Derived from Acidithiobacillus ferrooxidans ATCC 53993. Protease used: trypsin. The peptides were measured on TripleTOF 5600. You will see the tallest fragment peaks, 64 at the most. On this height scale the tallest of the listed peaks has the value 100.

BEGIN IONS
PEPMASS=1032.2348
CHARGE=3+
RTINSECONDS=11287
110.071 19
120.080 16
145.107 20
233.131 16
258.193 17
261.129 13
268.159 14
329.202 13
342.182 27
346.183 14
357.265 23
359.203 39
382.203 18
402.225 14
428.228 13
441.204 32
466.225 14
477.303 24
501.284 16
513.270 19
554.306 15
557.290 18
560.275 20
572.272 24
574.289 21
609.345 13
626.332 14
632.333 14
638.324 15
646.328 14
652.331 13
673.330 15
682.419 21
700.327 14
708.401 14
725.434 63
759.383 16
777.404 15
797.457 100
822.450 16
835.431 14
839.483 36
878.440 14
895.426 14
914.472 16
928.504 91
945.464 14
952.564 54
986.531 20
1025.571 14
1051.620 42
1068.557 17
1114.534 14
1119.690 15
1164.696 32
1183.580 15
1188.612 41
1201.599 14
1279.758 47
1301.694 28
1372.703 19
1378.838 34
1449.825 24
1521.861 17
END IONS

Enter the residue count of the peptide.
A total of 28 residues.

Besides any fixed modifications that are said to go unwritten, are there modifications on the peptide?
Yes. Present: an iTRAQ 4-plex tag on the N-terminus.

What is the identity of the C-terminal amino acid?
Arginine, written R.

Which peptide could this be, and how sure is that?
[iTRAQ4plex]-IVPVEDMPYLADGTAVDIVLNPLGVPSR
ID confidence: very high
Other contenders: none found

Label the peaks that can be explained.
797.457 b6, 928.504 b7, 725.434 y7, 952.564 y9, 1279.758 y12, 1051.620 y10, 1188.612 b9, 359.203 y3, 839.483 y8, 1164.696 y11, 1301.694 b10, 342.182 y3-NH3, 1449.825 y14, 357.265 b2, 682.419 b5, 560.275 int PYLAD, 258.193 b1, 822.450 y8-NH3, 708.401 y7-NH3

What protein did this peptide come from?
DNA-directed RNA polymerase subunit beta (rpoB, B5ELX2), residues 1101 to 1128.

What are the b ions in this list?
b1, b2, b5, b6, b7, b9 and b10.